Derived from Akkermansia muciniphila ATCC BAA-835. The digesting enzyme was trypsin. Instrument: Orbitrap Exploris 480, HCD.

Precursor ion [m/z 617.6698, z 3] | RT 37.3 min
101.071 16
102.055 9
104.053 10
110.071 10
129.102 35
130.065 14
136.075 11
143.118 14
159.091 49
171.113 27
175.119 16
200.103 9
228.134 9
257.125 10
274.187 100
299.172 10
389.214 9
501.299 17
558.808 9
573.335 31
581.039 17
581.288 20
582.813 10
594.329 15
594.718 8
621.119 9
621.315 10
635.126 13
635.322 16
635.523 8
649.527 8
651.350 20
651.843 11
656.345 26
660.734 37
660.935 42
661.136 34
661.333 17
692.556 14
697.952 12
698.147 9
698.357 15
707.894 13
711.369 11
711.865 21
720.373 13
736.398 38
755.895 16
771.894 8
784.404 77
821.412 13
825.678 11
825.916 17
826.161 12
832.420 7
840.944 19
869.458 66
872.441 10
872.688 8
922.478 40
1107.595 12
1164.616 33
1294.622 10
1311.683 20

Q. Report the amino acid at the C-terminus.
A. Arginine, symbol R.

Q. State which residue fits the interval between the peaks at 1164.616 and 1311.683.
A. The two peaks differ by 147.067; this matches phenylalanine (F), residue mass 147.068.

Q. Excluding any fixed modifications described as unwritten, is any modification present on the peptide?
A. No.

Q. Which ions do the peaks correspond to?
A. {"101.071": "immonium Q", "136.075": "immonium Y", "143.118": "a2", "159.091": "immonium W", "171.113": "b2", "175.119": "y1", "200.103": "int. AQ", "228.134": "int. GLG", "257.125": "int. GAQ", "274.187": "y2", "299.172": "int. GLGA", "389.214": "y3", "573.335": "y5", "582.813": "y10^2", "656.345": "y11^2", "711.369": "y12-18^2", "711.865": "y12-17^2", "720.373": "y12^2", "736.398": "y6", "755.895": "y13^2", "784.404": "y14^2", "840.944": "y15^2", "869.458": "y16^2", "922.478": "y7", "1107.595": "y9", "1164.616": "y10", "1311.683": "y11"}

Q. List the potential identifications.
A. LGLGAQFGGKWYALDVR [almost certain]

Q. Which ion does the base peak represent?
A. The ion y2 accounts for m/z 274.187: the last 2 residues (VR), charge 1+.